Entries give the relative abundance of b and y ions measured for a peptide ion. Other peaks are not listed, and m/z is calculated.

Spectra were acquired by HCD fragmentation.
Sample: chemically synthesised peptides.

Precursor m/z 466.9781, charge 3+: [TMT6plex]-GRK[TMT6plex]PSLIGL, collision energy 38
- 132.10(683) (y1)
- 189.12(854) (y2)
- 222.15(122) (b2++)
- 287.19(49) (b1)
- 302.21(122) (y3)
- 400.78(244) (b3++)
- 443.29(122) (b2)
- 478.82(122) (y7++)
- 492.82(439) (b5++)
- 549.36(1000) (b6++)
- 599.38(73) (y6)
- 605.91(317) (b7++)
- 634.42(219) (b8++)
- 956.63(24) (y7)

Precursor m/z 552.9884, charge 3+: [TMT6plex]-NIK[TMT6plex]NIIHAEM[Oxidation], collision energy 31
- 166.05(220) (y1)
- 295.10(80) (y2)
- 344.21(10) (b1)
- 366.13(110) (y3)
- 407.78(30) (b3++)
- 464.80(110) (b4++)
- 503.19(120) (y4)
- 521.34(470) (b5++)
- 577.89(1000) (b6++)
- 616.28(20) (y5)
- 646.42(560) (b7++)
- 681.93(230) (b8++)
- 746.46(120) (b9++)
- 1041.68(20) (b5)
- 1154.77(40) (b6)

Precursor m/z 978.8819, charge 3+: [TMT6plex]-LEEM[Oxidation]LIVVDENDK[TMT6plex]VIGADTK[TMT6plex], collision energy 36
- 343.25(317) (b1)
- 376.28(219) (y1)
- 472.30(342) (b2)
- 477.32(1000) (y2)
- 592.35(146) (y3)
- 601.34(342) (b3)
- 645.41(878) (y8++)
- 663.39(98) (y4)
- 702.93(98) (y9++)
- 720.41(561) (y5)
- 748.37(122) (b4)
- 759.95(146) (y10++)
- 824.47(463) (y11++)
- 833.49(463) (y6)
- 861.46(146) (b5)
- 881.98(122) (y12++)
- 931.52(171) (y13++)
- 932.56(219) (y7)
- 974.54(219) (b6)
- 981.05(195) (y14++)
- 1002.04(73) (b13++)
- 1037.59(146) (y15++)
- 1051.58(73) (b14++)
- 1073.61(98) (b7)
- 1094.14(98) (y16++)
- 1108.12(49) (b15++)
- 1172.68(73) (b8)
- 1229.66(73) (b18++)
- 1287.71(73) (b9)
- 1289.82(73) (y8)
- 1518.89(24) (y10)
- 1645.82(49) (b12)
- 1762.96(24) (y12)

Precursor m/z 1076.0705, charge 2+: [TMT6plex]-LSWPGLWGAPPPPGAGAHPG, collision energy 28
- 173.09(50) (y2)
- 310.15(160) (y3)
- 343.25(140) (b1)
- 430.29(140) (b2)
- 438.21(70) (y5)
- 509.25(30) (y6)
- 616.37(400) (b3)
- 663.32(80) (y8)
- 713.42(160) (b4)
- 760.37(180) (y9)
- 768.39(50) (y17++)
- 857.43(210) (y10)
- 883.52(190) (b6)
- 954.48(930) (y11)
- 990.03(930) (b18++)
- 1069.60(180) (b7)
- 1082.54(110) (y13)
- 1126.62(170) (b8)
- 1197.66(1000) (b9)
- 1268.62(130) (y14)
- 1294.71(130) (b10)
- 1535.78(210) (y17)
- 1808.89(50) (y19)

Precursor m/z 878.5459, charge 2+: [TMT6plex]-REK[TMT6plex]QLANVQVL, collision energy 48
- 132.10(140) (y1)
- 231.17(140) (y2)
- 386.27(290) (b1)
- 515.31(270) (b2)
- 557.36(380) (b5++)
- 592.88(370) (b6++)
- 649.90(1000) (b7++)
- 699.44(160) (b8++)
- 872.57(90) (b3)
- 1000.63(110) (b4)
- 1298.79(140) (b7)
- 1370.82(50) (y10)

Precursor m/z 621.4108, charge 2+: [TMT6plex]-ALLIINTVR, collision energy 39
- 175.12(830) (y1)
- 274.19(100) (y2)
- 301.21(630) (b1)
- 375.24(70) (y3)
- 414.29(500) (b2)
- 489.28(90) (y4)
- 527.38(800) (b3)
- 602.36(170) (y5)
- 640.46(1000) (b4)
- 715.45(200) (y6)
- 753.54(360) (b5)
- 828.53(240) (y7)
- 867.59(180) (b6)
- 941.61(280) (y8)
- 968.63(100) (b7)